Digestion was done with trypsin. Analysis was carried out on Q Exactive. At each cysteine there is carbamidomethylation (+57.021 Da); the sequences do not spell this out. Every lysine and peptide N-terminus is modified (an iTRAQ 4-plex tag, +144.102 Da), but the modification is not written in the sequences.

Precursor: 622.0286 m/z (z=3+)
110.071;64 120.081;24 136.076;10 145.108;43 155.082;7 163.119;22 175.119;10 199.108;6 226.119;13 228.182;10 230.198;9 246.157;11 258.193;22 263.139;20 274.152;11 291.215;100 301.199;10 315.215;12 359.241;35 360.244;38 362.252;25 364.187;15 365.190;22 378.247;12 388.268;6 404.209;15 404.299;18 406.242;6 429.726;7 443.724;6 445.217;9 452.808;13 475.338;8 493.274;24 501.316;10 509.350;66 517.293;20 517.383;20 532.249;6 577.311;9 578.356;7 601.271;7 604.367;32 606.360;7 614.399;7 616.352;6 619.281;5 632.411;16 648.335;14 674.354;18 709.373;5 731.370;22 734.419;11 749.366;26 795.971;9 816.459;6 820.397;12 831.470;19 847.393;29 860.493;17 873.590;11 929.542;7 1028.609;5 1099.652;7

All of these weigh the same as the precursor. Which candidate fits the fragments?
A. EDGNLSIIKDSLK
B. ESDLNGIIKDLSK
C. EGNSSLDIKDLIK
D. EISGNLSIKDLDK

C, which is EGNSSLDIKDLIK. Counting the matched b and y ions gives 5 for A, 5 for B, 13 for C and 4 for D.

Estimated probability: 0.99
Identified fragments:
145.108	whole tag
246.157	a1+
274.152	b1+
291.215	y1+
404.299	y2+
445.217	b3+
452.808	y5++
501.316	internal DIK
509.350	y6++
517.383	y3+
532.249	b4+
601.271	b5-H2O+
614.399	y4-H2O+
616.352	precursor-NH3+++
619.281	b5+
632.411	y4+
674.354	b10++
795.971	y12++
847.393	b7+